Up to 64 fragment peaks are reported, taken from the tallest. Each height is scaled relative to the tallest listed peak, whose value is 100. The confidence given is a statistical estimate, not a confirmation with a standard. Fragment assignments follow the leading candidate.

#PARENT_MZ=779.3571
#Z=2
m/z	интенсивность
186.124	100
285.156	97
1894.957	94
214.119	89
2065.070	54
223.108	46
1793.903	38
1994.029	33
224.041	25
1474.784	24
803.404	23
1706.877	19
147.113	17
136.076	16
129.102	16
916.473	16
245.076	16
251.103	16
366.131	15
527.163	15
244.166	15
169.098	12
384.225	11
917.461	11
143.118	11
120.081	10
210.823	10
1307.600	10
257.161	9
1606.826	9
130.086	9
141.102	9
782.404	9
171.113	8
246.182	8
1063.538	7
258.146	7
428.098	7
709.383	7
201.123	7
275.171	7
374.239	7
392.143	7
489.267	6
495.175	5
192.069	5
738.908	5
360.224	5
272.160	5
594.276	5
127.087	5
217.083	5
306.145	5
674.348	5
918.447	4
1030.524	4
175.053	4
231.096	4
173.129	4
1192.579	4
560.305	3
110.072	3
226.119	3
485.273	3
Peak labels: y(1) +K = 147.113 | y(2) +Q = 275.171 | y(3) +V = 374.239 | y(4) +D = 489.267 | y(5) +A = 560.305 | y(6) +N = 674.348 | y(8) +LE = 916.473 | y(9) +F = 1063.538 | y(10) +E = 1192.579 | y(11) +D = 1307.600 | b(2) +SY = 251.103 | b(3) +D = 366.131 | b(4) +E = 495.175 | y(1)-H2O = 129.102 | y(1)-NH3 = 130.086 | y(2)-H2O = 257.161 | y(2)-NH3 = 258.146 | a(2) = 223.108 | DEF internal = 392.143 | Imm-F = 120.081 | Imm-Y = 136.076
Possible identities:
1. SYDEFLENADVQK, probability 99%
Modified residues: none | Intensity explained: 22% | Bond coverage: 10 of 12 | Source protein: Uncharacterized ABC transporter ATP-binding protein YkpA (ykpA, O31716) | Location: 520-532 | Precursor neutral mass: 1556.700 Da | Order taken from the database: S1-Y2, L6-E7

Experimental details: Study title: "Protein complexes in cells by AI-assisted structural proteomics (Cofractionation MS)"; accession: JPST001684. The sample was sourced from Bacillus subtilis subsp. subtilis str. 168. The sample: strain: 168. Digest: trypsin. Instrument = Q Exactive.